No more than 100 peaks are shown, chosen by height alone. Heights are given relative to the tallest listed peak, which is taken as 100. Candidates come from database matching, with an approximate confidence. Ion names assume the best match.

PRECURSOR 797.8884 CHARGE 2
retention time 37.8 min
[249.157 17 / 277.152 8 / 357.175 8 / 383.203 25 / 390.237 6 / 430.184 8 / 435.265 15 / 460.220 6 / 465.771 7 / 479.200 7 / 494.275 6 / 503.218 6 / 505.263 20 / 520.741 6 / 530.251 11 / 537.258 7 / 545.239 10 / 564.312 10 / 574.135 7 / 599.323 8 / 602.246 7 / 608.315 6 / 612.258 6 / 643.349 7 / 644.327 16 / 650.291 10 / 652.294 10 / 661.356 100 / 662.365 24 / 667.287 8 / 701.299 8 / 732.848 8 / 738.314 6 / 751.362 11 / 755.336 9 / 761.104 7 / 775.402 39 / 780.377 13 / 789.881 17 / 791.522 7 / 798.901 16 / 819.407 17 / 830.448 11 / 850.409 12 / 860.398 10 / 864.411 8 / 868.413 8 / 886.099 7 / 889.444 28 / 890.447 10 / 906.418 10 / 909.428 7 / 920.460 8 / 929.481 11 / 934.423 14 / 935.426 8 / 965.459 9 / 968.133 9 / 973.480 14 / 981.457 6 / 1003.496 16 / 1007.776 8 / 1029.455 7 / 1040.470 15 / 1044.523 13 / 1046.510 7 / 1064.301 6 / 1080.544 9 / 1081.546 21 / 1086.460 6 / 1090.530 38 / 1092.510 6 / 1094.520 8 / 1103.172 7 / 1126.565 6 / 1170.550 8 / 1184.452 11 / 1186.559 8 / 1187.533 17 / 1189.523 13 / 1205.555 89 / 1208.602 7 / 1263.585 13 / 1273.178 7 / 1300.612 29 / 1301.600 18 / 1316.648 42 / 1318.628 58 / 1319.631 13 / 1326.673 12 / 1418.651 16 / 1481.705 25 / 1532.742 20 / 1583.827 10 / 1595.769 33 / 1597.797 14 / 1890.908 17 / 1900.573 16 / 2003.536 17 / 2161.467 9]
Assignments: 435.265 y3, 564.312 y4, 661.356 y5, 775.402 y6, 889.444 y7, 1003.496 y8, 1090.530 y9, 1205.555 y10, 1318.628 y11, 1481.705 y12, 277.152 b2, 390.237 b3, 505.263 b4, 934.423 b8, 1316.648 b11, 643.349 y5-H2O, 644.327 y5-NH3, 537.258 y9-NH3²⁺, 1187.533 y10-H2O, 1300.612 y11-H2O, 732.848 y12-NH3²⁺, 650.291 b11-NH3²⁺, 249.157 a2, 906.418 a8, 383.203 internal-PER, 662.365 y5 M+1, 890.447 y7 M+1, 935.426 b8 M+1, 1301.600 y11-H2O M+1, 1319.631 y11 M+1
What it could be:
- IYIDSNNNPERFL (0.99)
Modifications: none; Chemical formula: C71H107N19O23; Backbone bonds with an ion: 11 of 12; Protein: Clathrin heavy chain 1 (CLTC, Q00610); Protein positions: 882-894

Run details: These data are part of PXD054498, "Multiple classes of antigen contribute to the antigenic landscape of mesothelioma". Source species: Homo sapiens. Experimental condition: material: pleural effusion cells; clinical group: epithelioid malignant pleural mesothelioma; extract: HLA class I peptides (W6/32 immunoprecipitation). The samples were not digested with a protease. Instrument used: Bruker Daltonics timsTOF series.